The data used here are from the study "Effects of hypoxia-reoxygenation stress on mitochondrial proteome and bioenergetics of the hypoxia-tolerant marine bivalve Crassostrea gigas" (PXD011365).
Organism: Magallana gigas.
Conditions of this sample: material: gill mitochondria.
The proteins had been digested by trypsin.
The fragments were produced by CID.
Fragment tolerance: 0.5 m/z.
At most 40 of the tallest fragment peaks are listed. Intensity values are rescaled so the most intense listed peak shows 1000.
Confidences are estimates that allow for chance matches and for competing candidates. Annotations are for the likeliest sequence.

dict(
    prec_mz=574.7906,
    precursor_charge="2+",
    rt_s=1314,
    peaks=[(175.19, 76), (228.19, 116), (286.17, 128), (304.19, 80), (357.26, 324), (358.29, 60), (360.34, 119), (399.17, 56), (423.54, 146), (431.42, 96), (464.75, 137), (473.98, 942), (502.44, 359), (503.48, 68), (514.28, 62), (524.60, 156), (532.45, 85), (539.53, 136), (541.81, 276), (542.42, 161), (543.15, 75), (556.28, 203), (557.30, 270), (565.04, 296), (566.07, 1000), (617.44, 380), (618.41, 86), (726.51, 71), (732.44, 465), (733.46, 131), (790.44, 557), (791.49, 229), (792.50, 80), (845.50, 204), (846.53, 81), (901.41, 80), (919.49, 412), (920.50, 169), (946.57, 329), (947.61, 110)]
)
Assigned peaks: 360.34: y3 +GKR, 431.42: y4 +A, 502.44: y5 +A, 617.44: y6 +D, 732.44: y7 +D, 845.50: y8 +L, 423.54: y8++, 946.57: y9 +T, 473.98: y9++, 539.53: y10++ +M, 304.19: b3 +AMT, 532.45: b5 +LD, 286.17: b3-H2O, 399.17: b4-H2O, 514.28: b5-H2O, 566.07: precursor-H2O++, 503.48: y5 13C, 618.41: y6 13C, 733.46: y7 13C, 947.61: y9 13C
Top candidate: AMTLDDAAGKR
Probability correct: 99%
Mods: none | Elemental formula: C46H81N15O17S | Intensity explained: 57% | Backbone bonds with an ion: 8 of 10 | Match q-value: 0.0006 | Observed mass: 1147.567 Da